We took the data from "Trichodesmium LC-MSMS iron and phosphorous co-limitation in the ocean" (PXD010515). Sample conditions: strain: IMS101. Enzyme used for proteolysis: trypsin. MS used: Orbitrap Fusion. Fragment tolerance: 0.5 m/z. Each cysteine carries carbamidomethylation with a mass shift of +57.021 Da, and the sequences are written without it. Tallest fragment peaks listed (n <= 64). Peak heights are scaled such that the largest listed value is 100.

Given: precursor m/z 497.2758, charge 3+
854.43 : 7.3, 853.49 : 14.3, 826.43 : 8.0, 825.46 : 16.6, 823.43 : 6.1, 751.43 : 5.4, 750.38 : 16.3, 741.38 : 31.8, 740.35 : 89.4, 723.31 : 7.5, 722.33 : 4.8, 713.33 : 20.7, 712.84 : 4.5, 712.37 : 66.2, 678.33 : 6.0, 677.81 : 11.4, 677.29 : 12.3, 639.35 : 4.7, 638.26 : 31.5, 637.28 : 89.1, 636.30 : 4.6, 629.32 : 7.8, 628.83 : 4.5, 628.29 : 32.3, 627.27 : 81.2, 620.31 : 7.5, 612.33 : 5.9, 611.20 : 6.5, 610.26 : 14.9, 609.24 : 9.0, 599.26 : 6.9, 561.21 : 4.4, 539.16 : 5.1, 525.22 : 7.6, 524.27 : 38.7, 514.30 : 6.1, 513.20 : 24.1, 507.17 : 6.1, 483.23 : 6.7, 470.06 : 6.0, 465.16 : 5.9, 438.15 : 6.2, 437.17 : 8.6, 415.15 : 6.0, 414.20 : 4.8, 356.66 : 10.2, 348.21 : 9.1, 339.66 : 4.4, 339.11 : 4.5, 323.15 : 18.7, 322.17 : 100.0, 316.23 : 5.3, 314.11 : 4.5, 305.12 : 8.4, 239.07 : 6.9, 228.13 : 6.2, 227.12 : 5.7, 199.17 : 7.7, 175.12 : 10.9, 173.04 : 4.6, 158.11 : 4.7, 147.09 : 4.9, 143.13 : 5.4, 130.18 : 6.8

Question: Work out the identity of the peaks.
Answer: 175.12 [y1 +R] | 322.17 [y2 +F] | 437.17 [y3 +D] | 524.27 [y4 +S] | 637.28 [y5 +I] | 750.38 [y6 +I] | 513.20 [b4] | 627.27 [b5 +N] | 314.11 [b5^2] | 740.35 [b6 +L] | 853.49 [b7 +I] | 305.12 [y2-NH3] | 507.17 [y4-NH3] | 620.31 [y5-NH3] | 609.24 [b5-H2O] | 610.26 [b5-NH3] | 722.33 [b6-H2O] | 723.31 [b6-NH3] | 825.46 [a7] | 514.30 [b4+i] | 525.22 [y4+i] | 611.20 [b5-NH3+i] | 628.29 [b5+i] | 638.26 [y5+i] | 741.38 [b6+i] | 751.43 [y6+i] | 854.43 [b7+i]

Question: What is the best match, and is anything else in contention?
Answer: QRLDNLIISDFR
Probability correct: 99%

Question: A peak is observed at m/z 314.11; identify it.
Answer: m/z 314.11, ion b5^2, the first 5 residues (QRLDN), charge 2+.

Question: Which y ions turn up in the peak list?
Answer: y1, y2, y3, y4, y5 and y6.

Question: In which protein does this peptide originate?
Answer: Dynamin N-terminal domain-containing protein (Tery_4018, Q10XI8), residues 307 to 318.